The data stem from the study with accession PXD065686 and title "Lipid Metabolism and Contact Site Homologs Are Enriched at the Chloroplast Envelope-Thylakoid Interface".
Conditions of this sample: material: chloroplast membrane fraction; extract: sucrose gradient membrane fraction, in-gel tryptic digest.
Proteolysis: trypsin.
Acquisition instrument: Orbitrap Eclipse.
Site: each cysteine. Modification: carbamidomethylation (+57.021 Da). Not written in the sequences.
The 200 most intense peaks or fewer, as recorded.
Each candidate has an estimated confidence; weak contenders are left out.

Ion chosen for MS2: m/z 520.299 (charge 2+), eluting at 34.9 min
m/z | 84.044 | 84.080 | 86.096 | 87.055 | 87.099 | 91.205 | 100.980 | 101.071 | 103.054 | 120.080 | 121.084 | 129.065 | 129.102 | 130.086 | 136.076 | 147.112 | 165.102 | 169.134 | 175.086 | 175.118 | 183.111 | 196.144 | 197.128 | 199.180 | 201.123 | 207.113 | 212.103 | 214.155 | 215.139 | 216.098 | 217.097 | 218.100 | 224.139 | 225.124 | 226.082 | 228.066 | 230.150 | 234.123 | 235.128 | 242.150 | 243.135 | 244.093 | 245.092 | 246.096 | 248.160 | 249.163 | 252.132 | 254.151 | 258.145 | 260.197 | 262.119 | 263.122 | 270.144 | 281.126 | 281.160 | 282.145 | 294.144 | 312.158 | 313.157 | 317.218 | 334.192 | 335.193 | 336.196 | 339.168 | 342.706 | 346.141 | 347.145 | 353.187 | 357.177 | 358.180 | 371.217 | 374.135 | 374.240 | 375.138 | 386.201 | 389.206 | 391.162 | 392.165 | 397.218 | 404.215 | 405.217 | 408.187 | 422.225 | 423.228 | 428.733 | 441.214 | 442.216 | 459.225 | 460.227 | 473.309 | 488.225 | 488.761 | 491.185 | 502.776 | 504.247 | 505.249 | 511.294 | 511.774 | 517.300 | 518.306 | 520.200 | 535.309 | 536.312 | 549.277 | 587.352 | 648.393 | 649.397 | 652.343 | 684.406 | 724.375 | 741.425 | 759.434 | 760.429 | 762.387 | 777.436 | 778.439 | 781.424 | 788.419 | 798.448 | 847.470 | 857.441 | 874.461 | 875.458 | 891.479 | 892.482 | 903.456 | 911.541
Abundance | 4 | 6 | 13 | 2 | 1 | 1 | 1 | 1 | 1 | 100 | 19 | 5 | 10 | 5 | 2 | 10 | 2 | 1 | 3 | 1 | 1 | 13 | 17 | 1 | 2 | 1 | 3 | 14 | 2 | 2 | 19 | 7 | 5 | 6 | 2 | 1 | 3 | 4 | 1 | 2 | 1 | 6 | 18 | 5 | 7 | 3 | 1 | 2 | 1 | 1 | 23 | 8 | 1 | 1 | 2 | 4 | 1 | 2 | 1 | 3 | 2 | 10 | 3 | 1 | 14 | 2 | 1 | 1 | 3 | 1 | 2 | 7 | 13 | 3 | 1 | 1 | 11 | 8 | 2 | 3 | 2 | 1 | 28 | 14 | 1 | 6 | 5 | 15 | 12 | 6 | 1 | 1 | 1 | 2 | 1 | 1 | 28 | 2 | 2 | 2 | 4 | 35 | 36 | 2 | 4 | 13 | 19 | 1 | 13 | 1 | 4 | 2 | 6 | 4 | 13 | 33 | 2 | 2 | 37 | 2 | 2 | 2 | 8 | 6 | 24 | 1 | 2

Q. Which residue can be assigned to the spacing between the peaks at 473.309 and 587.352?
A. The distance between the peaks is 114.043, which fits the residue mass of asparagine (N), 114.043.

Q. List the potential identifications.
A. QIGGPNVGGLK
Posterior probability: 0.99

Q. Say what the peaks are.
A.
m/z 84.044: Imm-Q-NH3
m/z 84.080: Imm-K-NH3
m/z 86.096: Imm-L/I
m/z 87.055: Imm-N
m/z 87.099: Imm-L/I 13C
m/z 101.071: a1
m/z 129.102: y1-H2O
m/z 130.086: y1-NH3
m/z 147.112: y1
m/z 212.103: int. GGP
m/z 214.155: a2
m/z 224.139: b2-H2O
m/z 225.124: b2-NH3
m/z 242.150: b2
m/z 260.197: y2
m/z 281.160: b3-H2O
m/z 282.145: b3-NH3
m/z 317.218: y3
m/z 334.192: y7-NH3++
m/z 339.168: b4-NH3
m/z 342.706: y7++
m/z 371.217: y8++
m/z 374.240: y4
m/z 473.309: y5
m/z 511.294: precursor-H2O++
m/z 549.277: b6-H2O
m/z 587.352: y6
m/z 684.406: y7
m/z 741.425: y8
m/z 762.387: b9-H2O
m/z 781.424: y9-NH3
m/z 798.448: y9
Probably co-isolated: FNEIISSTK (2+), giving y2 248.160, b2 262.119, y3 335.193, b3 391.162, y4 422.225, b4 504.247, y5 535.309, y6 648.393, y7 777.436, y8 891.479